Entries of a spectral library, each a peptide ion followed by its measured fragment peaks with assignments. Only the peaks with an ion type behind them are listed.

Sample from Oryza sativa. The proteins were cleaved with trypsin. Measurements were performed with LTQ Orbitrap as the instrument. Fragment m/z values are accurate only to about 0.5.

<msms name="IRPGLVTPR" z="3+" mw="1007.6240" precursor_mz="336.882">
<mz_values>187.18 236.70 255.23 269.22 272.34 318.72 369.33 373.26 374.27 424.42 454.35 472.34 537.37 636.46</mz_values>
<intensity_values>11.3 18.8 39.1 38.6 33.0 75.3 36.5 100.0 8.3 10.5 15.9 36.9 60.4 7.8</intensity_values>
<annotation>"y3^2" "y4^2" "y2-NH3" "b5^2" "y2" "b6^2" "b7^2" "y3" "y3+i" "b4" "y4-H2O" "y4" "b5" "b6"</annotation>
</msms>
Estimated probability: 99%